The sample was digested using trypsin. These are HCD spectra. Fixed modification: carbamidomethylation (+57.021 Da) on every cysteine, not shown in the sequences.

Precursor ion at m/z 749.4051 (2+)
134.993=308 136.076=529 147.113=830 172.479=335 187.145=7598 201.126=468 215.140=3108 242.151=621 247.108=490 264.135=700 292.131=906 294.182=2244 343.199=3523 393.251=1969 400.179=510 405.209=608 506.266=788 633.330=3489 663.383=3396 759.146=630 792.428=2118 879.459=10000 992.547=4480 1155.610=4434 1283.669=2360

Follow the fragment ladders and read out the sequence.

The precursor at m/z 749.4051, charge 2+, has a neutral mass of 1496.796 Da.

We read the y series from the C-terminus, starting from water plus a proton (19.018):
y1 147.113: +128.095 = K
y2 294.182: +147.069 = F
y3 393.251: +99.069 = V
y(n) 663.383: +270.132 = a gap that could be N + R
y(n) 792.428: +129.045 = perhaps E
y(n) 879.459: +87.031 = S
y(n) 992.547: +113.088 = L/I
y(n) 1155.610: +163.063 = Y
y(n) 1283.669: +128.059 = Q
The whole peptide (MH+) lies 214.13 above the last y ion, matching a gap that could be L/I + T

The b ions, taken from the N-terminus, build up from a proton (1.007):
b2 215.140: +214.133 = a gap that could be L/I + T
b3 343.199: +128.059 = Q
b4 506.266: +163.067 = Y

So far the sequence reads [gap 214.133]QYLS[gap 129.045][gap 270.132]VFK, with masses in place of the unread parts. L is written for L/I.

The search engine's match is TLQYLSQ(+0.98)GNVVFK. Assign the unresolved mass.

214.133 Da is TL, whose residues add up to 214.132.
129.045 Da is Q(+0.98), whose residues add up to 129.043.
270.132 Da is GNV, whose residues add up to 270.133.
Its calculated mass is 1496.787 Da, and the precursor gives 1496.796.

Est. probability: 0.98
Fragment assignments:
  136.08 imm Y
  147.11 y1
  187.15 a2
  215.14 b2
  242.15 internal LQ
  264.14 internal QY-28
  292.13 internal QY
  294.18 y2
  343.20 b3
  393.25 y3
  506.27 b4
  633.33 y11-18^2
  663.38 y6
  792.43 y7
  879.46 y8
  992.55 y9
  1155.61 y10
  1283.67 y11